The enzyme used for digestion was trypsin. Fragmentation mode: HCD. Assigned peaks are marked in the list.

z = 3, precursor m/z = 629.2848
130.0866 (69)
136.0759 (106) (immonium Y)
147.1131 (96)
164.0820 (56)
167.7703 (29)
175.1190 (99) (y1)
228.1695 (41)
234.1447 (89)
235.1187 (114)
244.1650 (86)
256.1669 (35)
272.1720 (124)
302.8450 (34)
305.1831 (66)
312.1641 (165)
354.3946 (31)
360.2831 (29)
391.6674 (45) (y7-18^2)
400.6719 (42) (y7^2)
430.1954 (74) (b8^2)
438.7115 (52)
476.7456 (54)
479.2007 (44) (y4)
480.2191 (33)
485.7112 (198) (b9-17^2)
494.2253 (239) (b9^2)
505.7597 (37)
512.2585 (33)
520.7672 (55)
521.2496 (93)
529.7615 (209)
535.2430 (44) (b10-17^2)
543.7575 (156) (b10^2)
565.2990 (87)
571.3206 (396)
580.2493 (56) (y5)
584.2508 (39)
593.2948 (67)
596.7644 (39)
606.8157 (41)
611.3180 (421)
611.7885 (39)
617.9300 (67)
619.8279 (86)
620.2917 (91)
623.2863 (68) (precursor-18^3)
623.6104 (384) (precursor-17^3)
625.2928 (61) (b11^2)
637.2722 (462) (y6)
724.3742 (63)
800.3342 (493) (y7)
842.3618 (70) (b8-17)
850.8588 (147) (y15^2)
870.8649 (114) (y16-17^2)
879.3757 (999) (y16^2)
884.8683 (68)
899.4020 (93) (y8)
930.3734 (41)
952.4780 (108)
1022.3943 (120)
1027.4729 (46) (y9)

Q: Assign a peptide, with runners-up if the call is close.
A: {"KGGC(+57.02)NRGEQVYGTC(+57.02)SGR": 0.99}

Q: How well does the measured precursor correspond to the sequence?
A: From the calculated m/z, 629.2846, an error of +0.3 ppm follows.

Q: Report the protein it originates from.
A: Alpha-defensin 20 (Defa20, Q45VN2), residues 68 to 84; the same sequence is also encoded elsewhere (other genes: 1).

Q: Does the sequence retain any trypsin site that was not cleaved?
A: 2, on the C-terminal side of K1 and R6.

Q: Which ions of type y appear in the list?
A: y1, y4, y5, y6, y7, y8, y9, y15 and y16.